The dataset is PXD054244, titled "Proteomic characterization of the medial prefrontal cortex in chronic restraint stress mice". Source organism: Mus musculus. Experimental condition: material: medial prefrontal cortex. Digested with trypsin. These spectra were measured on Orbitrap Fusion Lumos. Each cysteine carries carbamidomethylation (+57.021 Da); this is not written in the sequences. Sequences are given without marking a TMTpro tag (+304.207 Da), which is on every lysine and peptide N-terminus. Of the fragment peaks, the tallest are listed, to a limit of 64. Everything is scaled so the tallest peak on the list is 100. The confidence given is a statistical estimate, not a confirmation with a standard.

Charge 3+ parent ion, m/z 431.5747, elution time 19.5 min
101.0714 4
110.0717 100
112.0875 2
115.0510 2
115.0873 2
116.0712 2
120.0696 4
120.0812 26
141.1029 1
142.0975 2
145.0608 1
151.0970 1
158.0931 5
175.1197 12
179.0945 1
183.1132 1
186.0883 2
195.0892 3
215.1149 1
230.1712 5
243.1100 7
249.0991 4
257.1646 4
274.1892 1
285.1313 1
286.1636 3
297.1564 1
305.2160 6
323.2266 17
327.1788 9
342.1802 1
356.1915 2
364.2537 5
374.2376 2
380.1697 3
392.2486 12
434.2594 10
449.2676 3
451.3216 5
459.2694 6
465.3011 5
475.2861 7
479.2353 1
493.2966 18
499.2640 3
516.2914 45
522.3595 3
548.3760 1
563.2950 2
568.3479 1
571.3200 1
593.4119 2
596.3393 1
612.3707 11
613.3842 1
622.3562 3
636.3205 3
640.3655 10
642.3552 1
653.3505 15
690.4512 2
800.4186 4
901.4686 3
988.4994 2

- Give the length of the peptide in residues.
  Residue count: 9.

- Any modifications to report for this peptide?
  No.

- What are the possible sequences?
  STFHGGQVR, 0.99

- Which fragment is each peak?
  101.07 is immonium Q | 110.07 is immonium H | 112.09 is immonium R-NH3 | 115.05 is int. GG | 120.08 is immonium F | 158.09 is y1-NH3 | 175.12 is y1 | 186.09 is int. GQ | 195.09 is int. HG | 243.11 is int. GGQ | 257.16 is y2-NH3 | 274.19 is y2 | 305.22 is tag ion | 327.18 is y6^2 | 342.18 is int. GGQV | 364.25 is a1 | 380.17 is int. HGGQ | 392.25 is b1 | 459.27 is y4 | 465.30 is a2 | 475.29 is b2-H2O | 493.30 is b2 | 499.26 is y5-NH3 | 516.29 is y5 | 612.37 is a3 | 622.36 is b3-H2O | 636.32 is y6-NH3 | 640.37 is b3 | 653.35 is y6 | 800.42 is y7 | 901.47 is y8

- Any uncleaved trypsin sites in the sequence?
  No missed cleavages.

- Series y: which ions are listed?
  y1, y2, y4, y5, y6, y7 and y8.

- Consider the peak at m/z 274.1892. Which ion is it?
  Ion y2 is the peak at m/z 274.1892: the last 2 residues (VR), charge 1+.